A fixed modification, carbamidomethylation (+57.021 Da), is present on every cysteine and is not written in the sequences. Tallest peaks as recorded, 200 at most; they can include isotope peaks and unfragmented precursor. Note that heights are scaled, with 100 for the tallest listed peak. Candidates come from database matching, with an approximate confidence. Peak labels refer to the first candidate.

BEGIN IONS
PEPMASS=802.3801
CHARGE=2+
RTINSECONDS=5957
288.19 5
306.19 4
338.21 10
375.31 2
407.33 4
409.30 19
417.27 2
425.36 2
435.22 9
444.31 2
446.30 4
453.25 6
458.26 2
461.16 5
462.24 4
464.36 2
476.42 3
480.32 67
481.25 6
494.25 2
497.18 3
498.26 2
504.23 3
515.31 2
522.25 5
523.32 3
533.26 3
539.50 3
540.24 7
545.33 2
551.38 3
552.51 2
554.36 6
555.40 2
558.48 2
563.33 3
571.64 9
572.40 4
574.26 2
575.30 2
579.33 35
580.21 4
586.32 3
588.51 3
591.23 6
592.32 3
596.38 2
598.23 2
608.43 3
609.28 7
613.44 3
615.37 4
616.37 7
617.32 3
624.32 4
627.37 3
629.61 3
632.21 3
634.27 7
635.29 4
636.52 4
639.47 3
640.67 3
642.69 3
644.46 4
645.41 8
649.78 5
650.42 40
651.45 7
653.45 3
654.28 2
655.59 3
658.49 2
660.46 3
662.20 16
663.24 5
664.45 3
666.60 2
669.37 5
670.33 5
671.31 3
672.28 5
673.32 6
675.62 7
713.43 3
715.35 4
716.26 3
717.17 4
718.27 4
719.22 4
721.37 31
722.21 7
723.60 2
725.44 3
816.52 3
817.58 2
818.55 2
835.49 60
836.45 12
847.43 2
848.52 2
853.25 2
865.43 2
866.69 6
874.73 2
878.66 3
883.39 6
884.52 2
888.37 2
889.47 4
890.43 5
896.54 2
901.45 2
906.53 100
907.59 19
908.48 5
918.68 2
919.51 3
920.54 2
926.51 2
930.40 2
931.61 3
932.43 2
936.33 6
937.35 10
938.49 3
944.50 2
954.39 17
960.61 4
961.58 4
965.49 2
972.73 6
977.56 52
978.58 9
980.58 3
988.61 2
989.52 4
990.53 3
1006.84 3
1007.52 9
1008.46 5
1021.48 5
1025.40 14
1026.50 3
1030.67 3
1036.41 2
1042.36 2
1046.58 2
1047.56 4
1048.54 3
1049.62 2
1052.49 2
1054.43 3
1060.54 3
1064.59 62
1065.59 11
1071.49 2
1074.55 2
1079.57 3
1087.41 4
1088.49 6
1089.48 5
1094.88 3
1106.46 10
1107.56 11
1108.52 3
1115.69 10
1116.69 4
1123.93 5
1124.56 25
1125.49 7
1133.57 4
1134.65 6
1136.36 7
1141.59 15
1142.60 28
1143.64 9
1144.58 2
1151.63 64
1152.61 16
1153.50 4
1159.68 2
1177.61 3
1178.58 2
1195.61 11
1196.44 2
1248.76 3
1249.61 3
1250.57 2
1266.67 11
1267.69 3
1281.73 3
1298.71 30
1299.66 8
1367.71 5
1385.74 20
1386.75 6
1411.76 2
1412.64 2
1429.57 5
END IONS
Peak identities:
y2: 338.21
y3: 409.30
y4: 480.32
y5: 579.33
y6: 650.42
y7: 721.37
y8: 835.49
y9: 906.53
y10: 977.56
y11: 1064.59
y12: 1151.63
y13: 1298.71
y14: 1385.74
b3: 306.19
b4: 453.25
b5: 540.24
b6: 627.37
b9: 883.39
b10: 954.39
b11: 1025.40
b12: 1124.56
b13: 1195.61
b14: 1266.67
y11-H2O: 1046.58
y12-H2O: 1133.57
y14-H2O: 1367.71
b3-H2O: 288.19
b4-H2O: 435.22
b5-H2O: 522.25
b6-H2O: 609.28
b9-H2O: 865.43
b10-NH3: 937.35
b11-H2O: 1007.52
b12-H2O: 1106.46
b12-NH3: 1107.56
b13-H2O: 1177.61
y4 isotope: 481.25
y5 isotope: 580.21
y6 isotope: 651.45
y7 isotope: 722.21
y8 isotope: 836.45
b9 isotope: 884.52
y9 isotope: 907.59
b10-NH3 isotope: 938.49
y10 isotope: 978.58
b11 isotope: 1026.50
y11 isotope: 1065.59
b12-NH3 isotope: 1108.52
b12 isotope: 1125.49
y12 isotope: 1152.61
b13 isotope: 1196.44
b14 isotope: 1267.69
y13 isotope: 1299.66
y14 isotope: 1386.75
Potential peptides:
1. M[Oxidation]ASFSSAANAAVAAYR (prob. 99%)
Calculated monoisotopic mass: 1602.7460 Da
Precursor error: -0.2 ppm
Backbone bonds with an ion: 13 of 15
Measured neutral mass: 1602.746 Da
Order not fixed by the main ion series: M1-A2, Y15-R16

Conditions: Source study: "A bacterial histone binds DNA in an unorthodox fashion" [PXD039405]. Conditions of this sample: organism: Bdellovibrio bacteriovorus; material: cells; extract: sucrose gradient top fraction (soluble cytosolic proteins); method: LTQ Orbitrap Velos, CID, 120 min stepped gradient. The digestion used trypsin. Peptides were fragmented with CID. Fragments were measured at unit resolution, so match them within 0.5 m/z.